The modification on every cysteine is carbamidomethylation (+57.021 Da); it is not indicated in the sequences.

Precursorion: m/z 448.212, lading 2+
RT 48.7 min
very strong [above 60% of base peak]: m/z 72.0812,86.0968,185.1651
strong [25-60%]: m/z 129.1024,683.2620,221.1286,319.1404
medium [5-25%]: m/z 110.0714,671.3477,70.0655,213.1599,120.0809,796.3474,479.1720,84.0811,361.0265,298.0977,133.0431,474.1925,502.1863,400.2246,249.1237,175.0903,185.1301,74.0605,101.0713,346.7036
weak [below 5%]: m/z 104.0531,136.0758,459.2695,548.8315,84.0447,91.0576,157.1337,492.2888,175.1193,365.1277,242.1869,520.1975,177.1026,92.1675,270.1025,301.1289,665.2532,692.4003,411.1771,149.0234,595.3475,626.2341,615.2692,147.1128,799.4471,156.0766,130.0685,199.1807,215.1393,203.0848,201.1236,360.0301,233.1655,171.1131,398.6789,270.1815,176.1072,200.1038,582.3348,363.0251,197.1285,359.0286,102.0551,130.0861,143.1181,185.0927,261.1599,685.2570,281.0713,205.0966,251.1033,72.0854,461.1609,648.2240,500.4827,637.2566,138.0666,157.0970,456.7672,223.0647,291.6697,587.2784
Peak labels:
365.1277  y2
626.2341  y4
683.2620  y5
796.3474  y6
213.1599  b2
270.1815  b3
185.1651  a2
242.1869  a3
143.1181  internal-LG-CO
171.1131  internal-LG
319.1404  internal-GNF
72.0812  imm V
86.0968  imm L/I
120.0809  imm F
133.0431  imm C(cam)
Proposed sequence: VLGNFWC 80%; else VLGFNWC 5%
Neutral mass: 894.409 Da

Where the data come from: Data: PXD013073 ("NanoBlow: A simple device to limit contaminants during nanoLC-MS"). Taxon: Mus musculus. The digesting enzyme was trypsin. Precursors were fragmented using HCD; instrument: Q Exactive.